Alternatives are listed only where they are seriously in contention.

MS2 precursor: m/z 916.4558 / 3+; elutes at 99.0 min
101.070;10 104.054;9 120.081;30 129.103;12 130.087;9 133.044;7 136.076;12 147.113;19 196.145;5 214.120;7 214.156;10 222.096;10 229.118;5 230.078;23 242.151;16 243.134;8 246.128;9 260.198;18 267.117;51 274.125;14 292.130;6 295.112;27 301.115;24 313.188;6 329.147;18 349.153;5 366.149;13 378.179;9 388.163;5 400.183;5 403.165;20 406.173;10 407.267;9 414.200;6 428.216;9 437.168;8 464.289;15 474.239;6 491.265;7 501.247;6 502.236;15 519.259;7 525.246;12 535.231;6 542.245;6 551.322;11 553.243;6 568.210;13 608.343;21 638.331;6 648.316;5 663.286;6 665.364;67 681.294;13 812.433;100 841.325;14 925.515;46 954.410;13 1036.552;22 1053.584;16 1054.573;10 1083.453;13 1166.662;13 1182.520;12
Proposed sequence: MYASDIC(cam)LEVVNDALQIFGGSGFLK - 99%
Modifications: carbamidomethylation on C7; Formula: C123H191N29O38S2; Monoisotopic mass: 2746.3346 Da; Precursor error: +4.0 ppm; Backbone bonds with an ion: 19 of 24; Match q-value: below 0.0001; Protein match: Cyclohex-1-ene-1-carbonyl-CoA dehydrogenase (FUT82_13575, A0A0B7GZ80); Location: 321-345; Observed mass: 2746.346 Da; Residues the ladder does not order: M1-Y2, S4-D5, V11-A14
Marked peaks:
- y8, 812.433
- y7, 665.364
- a2, 267.117
- y9, 925.515
- immonium F, 120.081
- b2, 295.112
- internal NDA, 301.115
- internal ND, 230.078
- y10-NH3, 1036.552
- y6, 608.343
- internal C(cam)LE, 403.165
- y1, 147.113
- internal VND, 329.147
- y2, 260.198
- internal LQ, 242.151
- y10, 1053.584
- internal DIC(cam)L, 502.236
- y4, 464.289
- b7, 841.325
- internal IC(cam), 274.125
- y11, 1166.662
- b3, 366.149
- b6, 681.294
- b5, 568.210
- b9, 1083.453
- b8, 954.410
- y1-H2O, 129.103
- immonium Y, 136.076
- b10, 1182.520
- y5, 551.322
- internal LQ-CO, 214.156
- y1-NH3, 130.087
- internal VVND, 428.216
- immonium M, 104.054
- y3, 407.267
- internal IC(cam)-CO, 246.128
- internal YASD, 437.168
- internal LE, 243.134
- immonium C(cam), 133.044
- internal VN, 214.120
- internal SGF, 292.130
- internal NDAL, 414.200
- internal VVN, 313.188
- b6-H2O, 663.286
- internal DI, 229.118
- internal VNDA, 400.183
- internal FGGS, 349.153

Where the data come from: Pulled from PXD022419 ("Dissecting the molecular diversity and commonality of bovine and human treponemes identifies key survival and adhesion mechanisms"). Digestion protease: trypsin. Acquisition instrument: Q Exactive.